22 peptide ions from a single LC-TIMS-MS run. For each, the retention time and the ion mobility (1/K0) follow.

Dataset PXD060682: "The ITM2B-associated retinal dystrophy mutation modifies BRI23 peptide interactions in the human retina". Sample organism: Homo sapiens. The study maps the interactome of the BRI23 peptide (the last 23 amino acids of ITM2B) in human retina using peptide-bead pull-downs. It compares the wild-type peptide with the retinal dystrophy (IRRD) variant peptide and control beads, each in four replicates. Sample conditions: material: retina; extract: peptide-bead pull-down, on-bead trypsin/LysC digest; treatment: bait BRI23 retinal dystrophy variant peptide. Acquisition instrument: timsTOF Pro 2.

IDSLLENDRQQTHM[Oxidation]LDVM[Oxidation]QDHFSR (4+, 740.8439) RT 32.2 min; 1/K0 = 0.976
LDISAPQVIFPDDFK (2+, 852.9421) RT 40.3 min; 1/K0 = 1.116
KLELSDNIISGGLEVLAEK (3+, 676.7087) RT 41.4 min; 1/K0 = 0.958
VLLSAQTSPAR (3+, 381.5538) RT 28.5 min; 1/K0 = 0.753
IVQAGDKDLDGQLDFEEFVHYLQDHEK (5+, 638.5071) RT 42.1 min; 1/K0 = 0.899
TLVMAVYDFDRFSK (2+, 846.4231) RT 37.0 min; 1/K0 = 1.160
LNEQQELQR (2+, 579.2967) RT 10.0 min; 1/K0 = 0.896
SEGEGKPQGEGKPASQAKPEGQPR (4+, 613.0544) RT 5.3 min; 1/K0 = 0.894
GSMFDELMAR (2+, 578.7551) RT 34.8 min; 1/K0 = 0.897
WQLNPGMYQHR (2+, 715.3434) RT 25.0 min; 1/K0 = 0.999
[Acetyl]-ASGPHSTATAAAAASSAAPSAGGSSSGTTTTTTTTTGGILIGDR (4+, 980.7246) RT 27.5 min; 1/K0 = 1.234
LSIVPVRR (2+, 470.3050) RT 16.9 min; 1/K0 = 0.847
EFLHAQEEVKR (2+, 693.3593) RT 11.0 min; 1/K0 = 1.005
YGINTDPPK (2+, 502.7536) RT 12.6 min; 1/K0 = 0.846
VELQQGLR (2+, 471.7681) RT 14.1 min; 1/K0 = 0.842
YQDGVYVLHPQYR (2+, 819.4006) RT 22.0 min; 1/K0 = 1.125
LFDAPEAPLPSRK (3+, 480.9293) RT 22.7 min; 1/K0 = 0.834
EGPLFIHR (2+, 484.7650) RT 18.5 min; 1/K0 = 0.820
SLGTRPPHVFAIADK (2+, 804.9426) RT 21.0 min; 1/K0 = 1.126
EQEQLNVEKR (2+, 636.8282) RT 8.2 min; 1/K0 = 0.949
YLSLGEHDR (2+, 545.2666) RT 13.0 min; 1/K0 = 0.886
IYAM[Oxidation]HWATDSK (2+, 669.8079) RT 13.3 min; 1/K0 = 0.984